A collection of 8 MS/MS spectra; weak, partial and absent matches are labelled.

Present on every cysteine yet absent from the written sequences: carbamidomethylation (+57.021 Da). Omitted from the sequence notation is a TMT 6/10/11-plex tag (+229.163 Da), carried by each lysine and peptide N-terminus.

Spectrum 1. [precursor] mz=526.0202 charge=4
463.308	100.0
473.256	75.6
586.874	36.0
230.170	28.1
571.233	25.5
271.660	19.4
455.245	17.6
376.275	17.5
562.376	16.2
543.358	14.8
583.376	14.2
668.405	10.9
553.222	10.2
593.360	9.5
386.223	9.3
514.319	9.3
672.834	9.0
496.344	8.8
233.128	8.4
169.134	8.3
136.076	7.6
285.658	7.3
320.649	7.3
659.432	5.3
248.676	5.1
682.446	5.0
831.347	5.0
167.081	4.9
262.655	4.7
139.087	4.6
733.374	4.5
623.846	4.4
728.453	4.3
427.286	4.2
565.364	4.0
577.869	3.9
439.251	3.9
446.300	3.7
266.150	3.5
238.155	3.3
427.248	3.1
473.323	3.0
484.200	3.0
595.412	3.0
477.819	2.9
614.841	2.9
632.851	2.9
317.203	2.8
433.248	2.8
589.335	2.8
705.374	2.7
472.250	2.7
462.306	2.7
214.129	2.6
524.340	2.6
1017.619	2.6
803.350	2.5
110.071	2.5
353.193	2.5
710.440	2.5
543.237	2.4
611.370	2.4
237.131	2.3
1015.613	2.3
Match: SS[+79.9663]SPYSKS[+79.9663]PVSK [80%] or S[+79.9663]SSPYSKS[+79.9663]PVSK [15%]
These differ only in where the modification sits.
Annotation (first sequence):
136.076,Imm-Y
230.170,cleaved tag
317.203,b1
376.275,y1
386.223,b2-H3PO4
463.308,y2
473.256,b3-H3PO4
484.200,b2
543.237,a3
543.358,y6-H3PO4^2+
553.222,b3-H2O
562.376,y3
571.233,b3
586.874,y7-H3PO4^2+
589.335,b7-H3PO4^2+
659.432,y4
668.405,y8-H3PO4^2+
672.834,b8-H3PO4^2+
728.453,y5-H3PO4
733.374,b5-H3PO4
803.350,a5
831.347,b5

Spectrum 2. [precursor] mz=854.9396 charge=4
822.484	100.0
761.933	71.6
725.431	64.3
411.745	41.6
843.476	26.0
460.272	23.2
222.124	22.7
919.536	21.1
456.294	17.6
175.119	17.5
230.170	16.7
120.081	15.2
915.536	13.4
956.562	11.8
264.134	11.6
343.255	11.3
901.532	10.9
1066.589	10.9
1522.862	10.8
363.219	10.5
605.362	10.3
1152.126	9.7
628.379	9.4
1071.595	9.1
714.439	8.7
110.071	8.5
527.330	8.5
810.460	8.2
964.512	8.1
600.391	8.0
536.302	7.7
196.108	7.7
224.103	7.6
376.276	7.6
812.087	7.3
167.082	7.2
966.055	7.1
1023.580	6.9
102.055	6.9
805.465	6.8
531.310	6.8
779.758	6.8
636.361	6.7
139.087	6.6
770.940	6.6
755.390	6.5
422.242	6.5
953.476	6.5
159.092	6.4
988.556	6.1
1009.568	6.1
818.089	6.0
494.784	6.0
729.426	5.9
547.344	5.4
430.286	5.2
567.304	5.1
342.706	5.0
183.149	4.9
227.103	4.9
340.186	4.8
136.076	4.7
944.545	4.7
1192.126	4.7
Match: LSGINEIPRPFS[+79.9663]PPITSNTS[+79.9663]PPPTAPLAR [99%]
Theoretical neutral mass: 3415.7145 Da
Intensity explained: 73%
Annotation:
102.055,Imm-E
120.081,Imm-F
175.119,y1
230.170,cleaved tag
340.186,int EIP
343.255,b1
363.219,y7^2+
411.745,y8^2+
430.286,b2
456.294,y4
460.272,y9^2+
494.784,y10-H3PO4^2+
527.330,y5
600.391,b4
605.362,b9^2+
628.379,y6
714.439,b5
725.431,y7
761.933,b12-H3PO4^2+
805.465,y8-NH3
810.460,b13-H3PO4^2+
822.484,y8
843.476,b6
901.532,y9-H2O
915.536,b15-H3PO4^2+
919.536,y9
956.562,b7
964.512,b15^2+
966.055,b16-H3PO4^2+
988.556,y10-H3PO4
1009.568,b17-H3PO4^2+
1066.589,b18-H3PO4^2+
1522.862,b12-H3PO4

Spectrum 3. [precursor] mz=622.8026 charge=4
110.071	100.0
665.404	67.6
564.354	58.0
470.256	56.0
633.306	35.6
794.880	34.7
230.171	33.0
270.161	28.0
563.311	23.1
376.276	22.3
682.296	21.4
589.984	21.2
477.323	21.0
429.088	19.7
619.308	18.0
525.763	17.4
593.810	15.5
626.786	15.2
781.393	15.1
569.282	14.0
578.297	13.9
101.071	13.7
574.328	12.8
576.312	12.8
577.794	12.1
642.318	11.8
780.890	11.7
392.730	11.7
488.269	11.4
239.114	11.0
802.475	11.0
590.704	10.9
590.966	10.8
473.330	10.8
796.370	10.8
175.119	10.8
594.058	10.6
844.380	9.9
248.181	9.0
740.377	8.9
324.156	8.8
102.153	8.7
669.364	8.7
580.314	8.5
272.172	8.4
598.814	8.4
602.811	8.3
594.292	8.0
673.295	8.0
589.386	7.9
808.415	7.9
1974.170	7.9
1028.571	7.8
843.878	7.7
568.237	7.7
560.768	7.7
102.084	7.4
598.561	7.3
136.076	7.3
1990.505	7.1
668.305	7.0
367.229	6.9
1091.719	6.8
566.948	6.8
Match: GGGS[+79.9663]PPRDDSQPPEHTSTK [98%]
Theoretical neutral mass: 2487.1797 Da
Intensity explained: 58%
Annotation:
101.071,Imm-Q
110.071,Imm-H
230.171,cleaved tag
239.114,int HT
324.156,int PPE
376.276,y1
392.730,y5-H2O^2+
470.256,b4-H3PO4
477.323,y2
525.763,b9-H3PO4^2+
563.311,y8^2+
564.354,y3
568.237,b4
569.282,b10-H3PO4^2+
633.306,b11-H3PO4^2+
665.404,y4
668.305,int PPRDDS
673.295,b11-H2O^2+
682.296,b11^2+
794.880,b14-H3PO4^2+
802.475,y5
843.878,b14^2+
844.380,b14^2+ 13C
1028.571,y7

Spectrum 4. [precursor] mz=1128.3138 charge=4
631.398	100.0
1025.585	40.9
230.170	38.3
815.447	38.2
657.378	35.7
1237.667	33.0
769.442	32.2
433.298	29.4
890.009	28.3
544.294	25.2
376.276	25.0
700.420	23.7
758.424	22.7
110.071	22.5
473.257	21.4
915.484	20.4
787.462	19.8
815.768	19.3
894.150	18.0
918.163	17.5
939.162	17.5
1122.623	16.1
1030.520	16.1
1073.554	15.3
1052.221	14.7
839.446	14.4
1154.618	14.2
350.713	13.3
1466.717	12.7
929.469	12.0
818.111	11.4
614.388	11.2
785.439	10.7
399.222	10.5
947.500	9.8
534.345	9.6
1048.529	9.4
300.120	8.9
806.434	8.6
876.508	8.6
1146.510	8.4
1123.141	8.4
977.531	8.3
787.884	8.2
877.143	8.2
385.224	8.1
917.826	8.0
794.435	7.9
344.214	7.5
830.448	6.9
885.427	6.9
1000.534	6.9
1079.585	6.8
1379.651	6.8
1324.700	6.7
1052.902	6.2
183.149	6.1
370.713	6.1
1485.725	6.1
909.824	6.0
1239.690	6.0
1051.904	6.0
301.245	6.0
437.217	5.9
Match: NEAITGPLPDSPKPM[+15.9949]GIDHAIDALSSDFTCSS[+79.9663]PTGK [98%]
Theoretical neutral mass: 4509.2053 Da
Intensity explained: 64%
Annotation:
110.071,Imm-H
230.170,cleaved tag
300.120,int PDS
344.214,b1
350.713,y5-H3PO4^2+
376.276,y1
433.298,y2
437.217,int IDHA
473.257,b2
534.345,y3
544.294,b3
631.398,y4
657.378,b4
700.420,y5-H3PO4
758.424,b5
815.447,b6
815.768,b19^3+
839.446,b20^3+
877.143,b21^3+
885.427,y6
890.009,b13^2+
915.484,b22^3+
939.162,b23^3+
1025.585,b8
1048.529,y8-H3PO4
1146.510,y8
1154.618,b18^2+
1237.667,b10
1324.700,b11

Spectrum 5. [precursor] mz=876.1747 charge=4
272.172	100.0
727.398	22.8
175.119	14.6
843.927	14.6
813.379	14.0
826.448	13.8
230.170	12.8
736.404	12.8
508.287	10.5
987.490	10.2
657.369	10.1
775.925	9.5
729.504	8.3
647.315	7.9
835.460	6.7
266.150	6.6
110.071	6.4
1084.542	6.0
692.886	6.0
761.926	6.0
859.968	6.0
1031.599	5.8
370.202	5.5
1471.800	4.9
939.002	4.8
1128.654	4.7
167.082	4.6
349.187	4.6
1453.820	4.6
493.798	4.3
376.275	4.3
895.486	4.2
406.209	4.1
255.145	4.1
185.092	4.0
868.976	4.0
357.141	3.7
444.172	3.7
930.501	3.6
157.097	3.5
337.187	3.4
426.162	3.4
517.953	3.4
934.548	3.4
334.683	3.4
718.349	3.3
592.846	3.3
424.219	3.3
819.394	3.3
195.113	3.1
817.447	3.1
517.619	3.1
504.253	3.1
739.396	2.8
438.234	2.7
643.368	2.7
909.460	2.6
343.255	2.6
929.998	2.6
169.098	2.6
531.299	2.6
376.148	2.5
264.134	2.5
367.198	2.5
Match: AAKPCPTEAS[+79.9663]PPAASPSGDSPPATAPYDPR [75%] or AAKPCPTEASPPAAS[+79.9663]PSGDSPPATAPYDPR [15%]
These differ only in where the modification sits.
Annotation (first sequence):
157.097,int SP-CO
167.082,int SP-H2O
169.098,int PA
175.119,y1
185.092,int SP
195.113,int PP
230.170,cleaved tag
255.145,y2-NH3
266.150,int PPA
272.172,y2
337.187,int PPAA
357.141,int PSGD
367.198,int PPAT
376.148,int PYD
424.219,int PPAAS
438.234,int PPATA
444.172,int PSGDS
493.798,b5^2+
592.846,b7^2+
647.315,y5
657.369,b8^2+
692.886,b9^2+
718.349,y6
727.398,b10-H3PO4^2+
729.504,b3
775.925,b11-H3PO4^2+
819.394,y7
859.968,b13-H3PO4^2+
895.486,b14-H3PO4^2+
939.002,b15-H3PO4^2+
987.490,y9
1084.542,y10

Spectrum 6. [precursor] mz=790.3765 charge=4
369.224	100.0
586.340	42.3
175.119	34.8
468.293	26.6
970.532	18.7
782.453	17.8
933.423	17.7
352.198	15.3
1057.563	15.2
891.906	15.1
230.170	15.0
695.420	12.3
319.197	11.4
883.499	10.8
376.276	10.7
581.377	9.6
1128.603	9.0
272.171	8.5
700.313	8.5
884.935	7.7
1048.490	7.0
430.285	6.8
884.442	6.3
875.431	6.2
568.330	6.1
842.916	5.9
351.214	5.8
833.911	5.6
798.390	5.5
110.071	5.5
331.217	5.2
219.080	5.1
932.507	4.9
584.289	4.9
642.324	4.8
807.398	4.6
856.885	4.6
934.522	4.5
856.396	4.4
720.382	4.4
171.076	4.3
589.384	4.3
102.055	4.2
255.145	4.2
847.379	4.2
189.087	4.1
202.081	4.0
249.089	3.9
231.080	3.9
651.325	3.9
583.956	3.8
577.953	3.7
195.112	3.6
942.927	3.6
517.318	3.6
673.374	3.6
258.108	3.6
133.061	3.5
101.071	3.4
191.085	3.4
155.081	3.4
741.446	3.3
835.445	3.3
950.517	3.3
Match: TVSS[+79.9663]PPTS[+79.9663]PRPGSAATM[+15.9949]ASSTSNIVPPR [85%] or TVSS[+79.9663]PPT[+79.9663]SPRPGSAATM[+15.9949]ASSTSNIVPPR [10%]
These differ only in where the modification sits.
Theoretical neutral mass: 3157.4719 Da
Intensity explained: 77%
Annotation (first sequence):
155.081,int PG
171.076,int ST-H2O
175.119,y1
189.087,int ST
191.085,int M[+15.9949]A-CO
195.112,int PP
202.081,int SN
219.080,int M[+15.9949]A
230.170,cleaved tag
231.080,int TM[+15.9949]-H2O
249.089,int TM[+15.9949]
255.145,y2-NH3
272.171,y2
331.217,b1
351.214,y3-H2O
352.198,y3-NH3
369.224,y3
430.285,b2
468.293,y4
517.318,b3
581.377,y5
586.340,b4-H3PO4
651.325,b10-H3PO4^2+
695.420,y6
700.313,b10^2+
782.453,y7
807.398,b14-H3PO4^2+
842.916,b15-H3PO4^2+
847.379,b14-H2O^2+
883.499,y8
891.906,b15^2+
933.423,b16-H2O^2+
970.532,y9
1048.490,b8-H3PO4
1057.563,y10
1128.603,y11

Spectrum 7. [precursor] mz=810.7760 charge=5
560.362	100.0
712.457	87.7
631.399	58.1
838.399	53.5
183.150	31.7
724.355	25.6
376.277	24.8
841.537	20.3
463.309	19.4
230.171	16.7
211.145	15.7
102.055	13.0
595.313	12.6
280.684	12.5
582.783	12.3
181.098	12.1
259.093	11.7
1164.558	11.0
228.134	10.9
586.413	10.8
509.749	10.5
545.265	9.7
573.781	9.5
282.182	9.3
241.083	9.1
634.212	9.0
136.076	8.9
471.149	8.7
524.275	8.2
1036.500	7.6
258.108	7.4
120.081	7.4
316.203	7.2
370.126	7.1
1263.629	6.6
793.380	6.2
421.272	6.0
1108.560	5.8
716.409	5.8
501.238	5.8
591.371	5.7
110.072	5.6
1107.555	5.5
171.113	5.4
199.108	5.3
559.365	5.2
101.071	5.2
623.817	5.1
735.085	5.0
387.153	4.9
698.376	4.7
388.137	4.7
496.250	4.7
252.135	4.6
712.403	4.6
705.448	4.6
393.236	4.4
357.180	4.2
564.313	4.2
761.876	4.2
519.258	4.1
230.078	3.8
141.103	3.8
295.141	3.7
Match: YMAENPTAGVVQEEEEDNLEYDS[+79.9663]DGNPIAPSK [65%] or YMAENPTAGVVQEEEEDNLEY[+79.9663]DSDGNPIAPSK [25%]
These differ only in where the modification sits.
Annotation (first sequence):
101.071,Imm-Q
102.055,Imm-E
136.076,Imm-Y
171.113,int PT-CO
181.098,int PT-H2O
183.150,int PI-CO
199.108,int PT
211.145,int PI
228.134,int VQ
230.078,int DN
230.171,cleaved tag
241.083,int EE-H2O
258.108,int QE
259.093,int EE
280.684,y3^2+
282.182,int PIA
316.203,y4^2+
357.180,int VQE
370.126,int EEE-H2O
376.277,y1
387.153,int QEE
388.137,int EEE
393.236,b1
421.272,y6^2+
463.309,y2
524.275,b2
560.362,y3
564.313,y9^2+
595.313,b3
631.399,y4
724.355,b4
838.399,b5
841.537,y6
1036.500,b7
1164.558,b9
1263.629,b10

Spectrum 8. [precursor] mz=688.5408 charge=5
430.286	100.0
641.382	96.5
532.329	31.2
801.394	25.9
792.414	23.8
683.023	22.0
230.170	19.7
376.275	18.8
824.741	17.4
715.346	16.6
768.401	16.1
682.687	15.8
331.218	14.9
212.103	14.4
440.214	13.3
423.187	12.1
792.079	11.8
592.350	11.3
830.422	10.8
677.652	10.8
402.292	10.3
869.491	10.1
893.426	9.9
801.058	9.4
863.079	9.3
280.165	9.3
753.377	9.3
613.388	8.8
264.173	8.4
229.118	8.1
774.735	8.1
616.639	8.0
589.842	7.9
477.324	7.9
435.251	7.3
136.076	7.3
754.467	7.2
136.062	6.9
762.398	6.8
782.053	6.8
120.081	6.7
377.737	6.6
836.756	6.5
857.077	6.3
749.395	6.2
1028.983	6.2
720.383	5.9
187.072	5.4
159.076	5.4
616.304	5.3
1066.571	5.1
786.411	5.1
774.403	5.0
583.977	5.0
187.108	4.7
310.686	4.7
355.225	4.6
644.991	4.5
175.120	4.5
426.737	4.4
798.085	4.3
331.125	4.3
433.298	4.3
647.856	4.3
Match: TVPNIDAGS[+79.9663]IIS[+79.9663]DTERSDDGKESGK [40%] or TVPNIDAGS[+79.9663]IISDTERS[+79.9663]DDGKESGK [20%] or TVPNIDAGS[+79.9663]IISDT[+79.9663]ERSDDGKESGK [10%] or TVPNIDAGSIIS[+79.9663]DTERS[+79.9663]DDGKESGK [10%]
These differ only in where the modification sits.
Annotation (first sequence):
230.170,cleaved tag
331.218,b1
355.225,y6^3+
376.275,y1
402.292,a2
430.286,b2
433.298,y2
440.214,int PNID
532.329,y6^2+
589.842,y7^2+
613.388,a4
641.382,b4
754.467,b5
869.491,b6
1066.571,b9-H3PO4

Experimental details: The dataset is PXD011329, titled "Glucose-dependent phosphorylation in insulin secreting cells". Source species: Rattus norvegicus. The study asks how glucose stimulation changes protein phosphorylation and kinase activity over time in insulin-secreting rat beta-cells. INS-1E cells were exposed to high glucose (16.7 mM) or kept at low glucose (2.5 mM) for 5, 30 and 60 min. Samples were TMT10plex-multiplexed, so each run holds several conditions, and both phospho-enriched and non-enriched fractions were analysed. Enzyme: trypsin. The instrument used was LTQ Orbitrap Elite.